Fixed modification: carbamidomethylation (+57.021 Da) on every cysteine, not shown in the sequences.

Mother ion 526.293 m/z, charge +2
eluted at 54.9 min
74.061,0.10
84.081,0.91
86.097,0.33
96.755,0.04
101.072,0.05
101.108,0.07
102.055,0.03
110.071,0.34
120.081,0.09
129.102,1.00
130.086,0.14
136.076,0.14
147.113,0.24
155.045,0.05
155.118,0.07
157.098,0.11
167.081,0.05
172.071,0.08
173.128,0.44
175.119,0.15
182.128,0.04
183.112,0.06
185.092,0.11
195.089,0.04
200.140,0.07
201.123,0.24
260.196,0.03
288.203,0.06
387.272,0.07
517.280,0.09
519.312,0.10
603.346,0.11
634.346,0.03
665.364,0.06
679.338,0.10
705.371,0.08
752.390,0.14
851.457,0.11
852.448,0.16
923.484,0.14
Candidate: KAFADGTTLK
Match probability: 99%
Mods: none | Molecular formula: C47H78N12O15 | Calculated mass: 1050.5710 Da | Bonds covered: 7 of 9 | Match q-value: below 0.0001 | Protein match: fumarate hydratase (TRIADDRAFT_61292, B3SAK5) | Location: 456-465 | Observed mass: 1050.571 Da | Order taken from the database: G6-T8
Interpreted peaks: 74.061 -> immonium T, 84.081 -> immonium K-NH3, 86.097 -> immonium L/I, 101.108 -> a(1), 120.081 -> immonium F, 129.102 -> y(1)-H2O, 130.086 -> y(1)-NH3, 147.113 -> y(1), 182.128 -> b(2)-H2O, 183.112 -> b(2)-NH3, 200.140 -> b(2), 260.196 -> y(2), 517.280 -> precursor-H2O 2+, 519.312 -> y(5), 634.346 -> y(6), 705.371 -> y(7), 852.448 -> y(8), 923.484 -> y(9)

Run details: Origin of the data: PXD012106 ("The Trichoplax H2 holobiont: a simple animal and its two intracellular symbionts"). Sample organism: Trichoplax sp. H2. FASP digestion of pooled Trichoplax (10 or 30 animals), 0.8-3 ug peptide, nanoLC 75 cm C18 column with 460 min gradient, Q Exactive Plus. The sample: material: whole animals. The digesting enzyme was trypsin. Ions fragmented via HCD.